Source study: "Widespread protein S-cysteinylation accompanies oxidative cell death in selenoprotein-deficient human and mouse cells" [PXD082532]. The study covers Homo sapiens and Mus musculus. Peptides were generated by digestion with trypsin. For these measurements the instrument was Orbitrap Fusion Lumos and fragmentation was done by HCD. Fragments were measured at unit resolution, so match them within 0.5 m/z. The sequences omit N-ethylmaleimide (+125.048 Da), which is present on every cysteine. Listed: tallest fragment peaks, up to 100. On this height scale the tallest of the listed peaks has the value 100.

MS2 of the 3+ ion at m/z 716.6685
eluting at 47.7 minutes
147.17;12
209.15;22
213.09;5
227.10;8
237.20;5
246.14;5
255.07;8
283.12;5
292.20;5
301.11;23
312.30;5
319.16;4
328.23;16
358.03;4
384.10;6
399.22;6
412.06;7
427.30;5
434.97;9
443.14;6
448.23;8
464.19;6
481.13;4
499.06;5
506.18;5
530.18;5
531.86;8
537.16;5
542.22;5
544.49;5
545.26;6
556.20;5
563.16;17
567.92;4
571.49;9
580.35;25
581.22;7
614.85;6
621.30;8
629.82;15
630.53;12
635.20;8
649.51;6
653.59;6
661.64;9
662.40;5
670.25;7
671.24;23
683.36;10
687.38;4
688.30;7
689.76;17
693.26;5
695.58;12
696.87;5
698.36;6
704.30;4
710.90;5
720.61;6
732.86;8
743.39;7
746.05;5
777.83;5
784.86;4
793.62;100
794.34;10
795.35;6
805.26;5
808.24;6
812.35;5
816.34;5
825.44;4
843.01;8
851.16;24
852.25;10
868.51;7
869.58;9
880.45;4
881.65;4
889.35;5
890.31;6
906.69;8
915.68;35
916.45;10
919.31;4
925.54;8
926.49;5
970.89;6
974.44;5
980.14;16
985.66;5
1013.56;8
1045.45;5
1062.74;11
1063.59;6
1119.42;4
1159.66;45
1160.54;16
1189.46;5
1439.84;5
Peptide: [Acetyl]-M[Oxidation]EEDPDDVPHGHITSLAVK (prob. 85%); none of these (prob. 15%)
Calculated monoisotopic mass: 2146.9841 Da
Intensity explained: 46%
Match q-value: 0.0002
Order not shown by the fragments: P5-D6, H12-T14, S15-A17
Peak annotations:
y15 2+	793.62
y11	1159.66
y17 2+	915.68
y11 2+	580.35
y16 2+ or b15-H2O 2+	851.16
b2-H2O	301.11
b4	563.16
y18 2+	980.14
y11 M+1	1160.54
y12 2+	629.82
y1	147.17
y10	1062.74
y11-H2O 2+	571.49
y8 2+	434.97
y9	925.54
b17 3+	635.20
b3	448.23
y10 2+	531.86
y8	868.51
b7	890.31
y10 M+1	1063.59
y9 M+1	926.49
b14 2+	816.34
y2	246.14
b2	319.16
y13 2+	687.38